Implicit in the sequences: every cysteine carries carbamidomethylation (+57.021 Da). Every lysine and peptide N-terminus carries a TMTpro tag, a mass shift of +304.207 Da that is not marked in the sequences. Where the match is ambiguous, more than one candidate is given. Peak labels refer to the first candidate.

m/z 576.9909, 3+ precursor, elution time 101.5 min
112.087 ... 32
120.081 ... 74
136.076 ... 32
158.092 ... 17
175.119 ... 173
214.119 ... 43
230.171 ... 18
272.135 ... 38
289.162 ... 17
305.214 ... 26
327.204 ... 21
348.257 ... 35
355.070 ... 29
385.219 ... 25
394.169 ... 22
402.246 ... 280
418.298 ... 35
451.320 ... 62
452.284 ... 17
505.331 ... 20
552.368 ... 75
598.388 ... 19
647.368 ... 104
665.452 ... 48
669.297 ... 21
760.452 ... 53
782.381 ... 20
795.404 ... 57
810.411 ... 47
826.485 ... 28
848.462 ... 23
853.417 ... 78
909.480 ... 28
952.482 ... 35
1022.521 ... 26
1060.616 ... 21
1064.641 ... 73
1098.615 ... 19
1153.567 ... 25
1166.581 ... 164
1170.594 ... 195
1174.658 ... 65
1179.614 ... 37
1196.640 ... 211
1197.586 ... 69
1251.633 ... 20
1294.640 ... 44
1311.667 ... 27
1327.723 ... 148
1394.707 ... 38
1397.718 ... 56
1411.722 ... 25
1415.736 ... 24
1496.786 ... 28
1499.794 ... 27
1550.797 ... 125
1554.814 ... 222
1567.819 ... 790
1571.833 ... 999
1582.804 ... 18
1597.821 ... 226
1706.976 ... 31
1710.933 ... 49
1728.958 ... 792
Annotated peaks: y1 +R at 175.119; y2 +N at 289.162; y3 +I at 402.246; y7 at 848.462; y9 +LV at 1060.616; y10 +N at 1174.658; y11 +D[Cation:Na] at 1311.667; b1 +L at 418.298; b9 at 1327.723; y1-NH3 at 158.092; y2-NH3 at 272.135; y3-NH3 at 385.219; y11-NH3 at 1294.640; parent at 1728.958; imm R-NH3 at 112.087; imm F at 120.081; cleaved tag at 305.214
Likeliest peptide: LDNLVAIFDINR with a sodium ion in place of a proton (+21.982 Da) (unlocalised) (prob. 90%)
Taxon: Rattus norvegicus

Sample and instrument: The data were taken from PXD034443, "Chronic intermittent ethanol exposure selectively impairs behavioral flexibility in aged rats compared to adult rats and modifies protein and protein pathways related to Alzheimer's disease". The analysed material came from Rattus norvegicus. Experimental condition: material: hippocampus; time: aged (70 weeks old at start); tmt mix: ethanol gavage and water gavage rats; fraction: 20. Digestion was done with trypsin. Mass spectrometer used: Q Exactive HF.